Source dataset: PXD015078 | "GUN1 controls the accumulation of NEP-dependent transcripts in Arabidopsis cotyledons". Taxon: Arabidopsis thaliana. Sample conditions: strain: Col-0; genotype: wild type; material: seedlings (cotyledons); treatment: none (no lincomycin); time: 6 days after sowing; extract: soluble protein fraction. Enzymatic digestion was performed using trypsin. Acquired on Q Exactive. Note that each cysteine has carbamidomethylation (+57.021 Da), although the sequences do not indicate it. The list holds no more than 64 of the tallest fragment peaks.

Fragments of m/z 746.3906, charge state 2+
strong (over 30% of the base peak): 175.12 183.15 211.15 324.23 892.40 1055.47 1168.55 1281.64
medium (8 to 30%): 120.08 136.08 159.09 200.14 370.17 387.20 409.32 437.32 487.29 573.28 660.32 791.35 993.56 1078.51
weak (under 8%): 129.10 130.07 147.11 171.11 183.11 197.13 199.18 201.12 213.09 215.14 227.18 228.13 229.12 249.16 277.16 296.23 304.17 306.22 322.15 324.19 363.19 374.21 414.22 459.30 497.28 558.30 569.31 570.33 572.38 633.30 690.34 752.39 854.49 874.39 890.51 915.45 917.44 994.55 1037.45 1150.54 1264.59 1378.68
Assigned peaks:
175.12  y1
387.20  y3
573.28  y4
660.32  y5
791.35  y6
892.40  y7
1055.47  y8
1168.55  y9
1281.64  y10
1378.68  y11
211.15  b2
324.23  b3
437.32  b4
370.17  y3-NH3
874.39  y7-H2O
1037.45  y8-H2O
1150.54  y9-H2O
306.22  b3-H2O
183.15  a2
296.23  a3
409.32  a4
199.18  int. IL-CO
213.09  int. PD
227.18  int. IL
487.29  int. PILY
136.08  Imm-Y
159.09  Imm-W
Sequence: LPILYTMSWPDR
Posterior probability: 99%
Modifications: none | Calculated mass: 1490.7592 Da | Precursor error: +5.0 ppm | Order not shown by the fragments: P10-D11